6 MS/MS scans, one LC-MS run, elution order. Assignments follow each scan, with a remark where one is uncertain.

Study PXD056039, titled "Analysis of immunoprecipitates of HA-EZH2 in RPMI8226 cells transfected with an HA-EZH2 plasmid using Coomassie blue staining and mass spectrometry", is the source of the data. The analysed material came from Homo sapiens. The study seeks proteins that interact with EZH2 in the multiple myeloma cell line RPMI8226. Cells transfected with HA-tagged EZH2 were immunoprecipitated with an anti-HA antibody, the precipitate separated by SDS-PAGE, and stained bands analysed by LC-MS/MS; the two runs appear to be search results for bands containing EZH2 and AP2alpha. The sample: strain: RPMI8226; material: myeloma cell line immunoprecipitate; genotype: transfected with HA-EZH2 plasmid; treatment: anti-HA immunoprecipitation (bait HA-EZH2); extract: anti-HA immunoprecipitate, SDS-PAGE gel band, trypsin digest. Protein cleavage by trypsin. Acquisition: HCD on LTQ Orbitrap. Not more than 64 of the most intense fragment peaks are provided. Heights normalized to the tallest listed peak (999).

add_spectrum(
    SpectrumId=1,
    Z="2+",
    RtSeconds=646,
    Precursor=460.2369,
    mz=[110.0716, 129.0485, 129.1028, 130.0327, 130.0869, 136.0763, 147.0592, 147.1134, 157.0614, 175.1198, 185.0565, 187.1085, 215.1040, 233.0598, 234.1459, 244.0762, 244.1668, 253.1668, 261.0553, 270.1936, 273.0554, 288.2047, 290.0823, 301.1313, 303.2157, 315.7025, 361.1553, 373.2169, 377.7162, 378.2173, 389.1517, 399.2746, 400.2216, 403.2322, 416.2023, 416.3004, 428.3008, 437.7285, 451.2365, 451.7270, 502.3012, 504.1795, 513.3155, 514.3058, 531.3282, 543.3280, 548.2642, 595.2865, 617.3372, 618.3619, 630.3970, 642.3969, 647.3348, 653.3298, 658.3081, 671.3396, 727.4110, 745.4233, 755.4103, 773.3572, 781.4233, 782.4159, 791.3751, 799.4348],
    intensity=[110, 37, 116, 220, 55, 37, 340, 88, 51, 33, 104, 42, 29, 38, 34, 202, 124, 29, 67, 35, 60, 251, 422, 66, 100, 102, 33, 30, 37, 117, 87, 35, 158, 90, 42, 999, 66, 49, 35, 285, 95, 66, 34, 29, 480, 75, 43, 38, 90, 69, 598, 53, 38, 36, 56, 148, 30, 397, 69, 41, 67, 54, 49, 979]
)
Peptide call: unknown

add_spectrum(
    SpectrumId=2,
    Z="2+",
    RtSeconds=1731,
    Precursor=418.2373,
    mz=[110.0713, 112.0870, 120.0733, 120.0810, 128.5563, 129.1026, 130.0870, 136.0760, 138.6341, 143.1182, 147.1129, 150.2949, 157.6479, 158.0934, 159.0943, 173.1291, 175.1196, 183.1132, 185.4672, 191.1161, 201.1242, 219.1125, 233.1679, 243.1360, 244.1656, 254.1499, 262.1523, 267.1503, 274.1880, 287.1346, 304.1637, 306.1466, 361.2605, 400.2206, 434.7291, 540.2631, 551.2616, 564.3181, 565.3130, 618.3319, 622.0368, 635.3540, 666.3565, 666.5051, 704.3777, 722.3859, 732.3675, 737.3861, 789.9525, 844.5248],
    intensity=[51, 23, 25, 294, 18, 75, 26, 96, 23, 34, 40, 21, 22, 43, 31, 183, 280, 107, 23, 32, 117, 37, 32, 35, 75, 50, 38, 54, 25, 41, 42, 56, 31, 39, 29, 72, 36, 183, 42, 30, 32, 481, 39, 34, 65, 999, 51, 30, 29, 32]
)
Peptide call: ISAFIER, probability 85%; else another sequence or form, probability 15%
Ions assigned: R-NH3 immonium 112.0870; F immonium 120.0810; y1-NH3 158.0934; a2 173.1291; y1 175.1196; b2-H2O 183.1132; b2 201.1242; internal-AF 219.1125; internal-IE 243.1360; a3 244.1656; b3-H2O 254.1499; y2-NH3 287.1346; y2 304.1637; internal-SAF 306.1466; y3-NH3 400.2206; y4 564.3181; y5-NH3 618.3319; y5 635.3540; y6-H2O 704.3777; y6 722.3859

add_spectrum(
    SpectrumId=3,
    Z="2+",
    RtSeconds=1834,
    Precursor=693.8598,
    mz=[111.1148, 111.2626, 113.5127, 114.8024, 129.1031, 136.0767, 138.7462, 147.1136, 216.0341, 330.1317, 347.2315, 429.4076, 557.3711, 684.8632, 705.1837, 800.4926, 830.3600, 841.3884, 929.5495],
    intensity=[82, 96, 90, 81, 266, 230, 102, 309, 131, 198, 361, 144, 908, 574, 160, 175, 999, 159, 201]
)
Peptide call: [+42.0106]-SAEQEKDPISLK, probability 90%
Ions assigned: y1-H2O 129.1031; y1 147.1136; b3 330.1317; y3 347.2315; y5 557.3711; prec-H2O++ 684.8632; y7 800.4926; b7 830.3600

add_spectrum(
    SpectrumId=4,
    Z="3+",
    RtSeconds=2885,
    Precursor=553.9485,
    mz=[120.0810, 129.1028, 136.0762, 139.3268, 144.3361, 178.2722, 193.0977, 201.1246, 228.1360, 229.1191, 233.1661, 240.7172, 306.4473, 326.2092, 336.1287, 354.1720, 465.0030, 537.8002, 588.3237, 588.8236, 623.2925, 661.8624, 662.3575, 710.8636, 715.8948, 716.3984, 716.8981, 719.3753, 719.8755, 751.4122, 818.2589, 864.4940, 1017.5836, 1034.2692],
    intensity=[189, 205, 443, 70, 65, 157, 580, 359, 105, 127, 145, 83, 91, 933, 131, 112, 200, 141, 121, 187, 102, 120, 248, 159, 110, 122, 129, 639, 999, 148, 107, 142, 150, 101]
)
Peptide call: unknown

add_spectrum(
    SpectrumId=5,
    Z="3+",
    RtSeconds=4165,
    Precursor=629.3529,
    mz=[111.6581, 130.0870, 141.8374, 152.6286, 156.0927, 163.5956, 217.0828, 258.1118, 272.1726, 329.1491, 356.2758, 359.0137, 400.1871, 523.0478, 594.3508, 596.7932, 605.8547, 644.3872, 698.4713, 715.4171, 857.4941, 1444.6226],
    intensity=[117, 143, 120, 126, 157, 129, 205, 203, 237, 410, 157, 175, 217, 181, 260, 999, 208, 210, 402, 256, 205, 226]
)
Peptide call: not identified

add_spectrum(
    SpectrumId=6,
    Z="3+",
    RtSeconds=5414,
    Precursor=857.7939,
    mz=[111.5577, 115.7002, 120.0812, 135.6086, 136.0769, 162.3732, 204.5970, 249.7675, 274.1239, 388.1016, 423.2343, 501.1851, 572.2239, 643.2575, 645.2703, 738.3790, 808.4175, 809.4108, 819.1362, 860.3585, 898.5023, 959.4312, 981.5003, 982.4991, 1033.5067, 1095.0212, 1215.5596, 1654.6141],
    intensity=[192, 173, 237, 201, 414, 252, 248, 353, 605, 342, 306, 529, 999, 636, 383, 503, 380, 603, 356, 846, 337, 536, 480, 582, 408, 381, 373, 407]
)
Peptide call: none found